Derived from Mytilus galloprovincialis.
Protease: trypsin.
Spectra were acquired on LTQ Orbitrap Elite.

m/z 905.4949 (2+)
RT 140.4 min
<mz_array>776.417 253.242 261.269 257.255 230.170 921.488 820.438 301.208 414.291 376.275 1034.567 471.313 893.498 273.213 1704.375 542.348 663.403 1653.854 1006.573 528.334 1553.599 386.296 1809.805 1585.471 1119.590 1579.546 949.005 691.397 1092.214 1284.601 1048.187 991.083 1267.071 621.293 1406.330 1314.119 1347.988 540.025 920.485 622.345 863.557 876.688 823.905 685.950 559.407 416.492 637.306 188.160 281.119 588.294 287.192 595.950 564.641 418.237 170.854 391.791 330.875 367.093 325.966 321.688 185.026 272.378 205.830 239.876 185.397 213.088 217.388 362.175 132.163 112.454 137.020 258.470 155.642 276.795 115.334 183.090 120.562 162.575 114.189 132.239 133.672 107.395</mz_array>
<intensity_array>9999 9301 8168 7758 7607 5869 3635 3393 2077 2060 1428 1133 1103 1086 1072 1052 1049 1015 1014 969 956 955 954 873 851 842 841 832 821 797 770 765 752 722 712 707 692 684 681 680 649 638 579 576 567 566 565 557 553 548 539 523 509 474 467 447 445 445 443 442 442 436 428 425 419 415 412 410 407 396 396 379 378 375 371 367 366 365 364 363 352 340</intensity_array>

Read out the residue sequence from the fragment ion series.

Taking the precursor at m/z 905.4949 with its charge of 2+, we get a neutral mass of 1808.975 Da.

y ions in order from the C-terminus, measured from water plus a proton (19.018):
y1 376.275: +357.257 = K(+229.16)
y3 622.345: +246.070 = a gap that could be D + M
y5 776.417: +154.072 = a gap that could be G + P
y ion 1119.590: +343.173 = unidentified residues
Between the last y ion and the whole peptide (MH+): 690.39 = unidentified residues

b ladder from the N-terminus, baseline proton = 1.007:
b1 301.208: +300.201 = A with the terminal +229.16
b2 414.291: +113.083 = L/I
b3 471.313: +57.022 = G
b4 528.334: +57.021 = G
b5 691.397: +163.063 = Y
b6 820.438: +129.041 = E
b7 921.488: +101.050 = T
b8 1034.567: +113.079 = L/I

Putting the steps together: (tmt)-ALGGYETL<gap 154.072><gap 246.070>K(tmt). This is not a full sequence. I and L are not distinguished.

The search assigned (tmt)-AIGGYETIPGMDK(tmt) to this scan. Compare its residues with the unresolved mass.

154.072 Da is PG, whose residues add up to 154.074.
246.070 Da is MD, whose residues add up to 246.067.
Calculated mass 1808.975 Da; observed 1808.975 Da.

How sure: confident
Fragment matches: 376.28 is y1 | 622.35 is y3 | 776.42 is y5 | 1119.59 is y8 | 301.21 is b1 | 414.29 is b2 | 471.31 is b3 | 528.33 is b4 | 691.40 is b5 | 820.44 is b6 | 921.49 is b7 | 1034.57 is b8 | 273.21 is a1 | 386.30 is a2 | 663.40 is a5 | 893.50 is a7 | 1006.57 is a8 | 230.17 is whole tag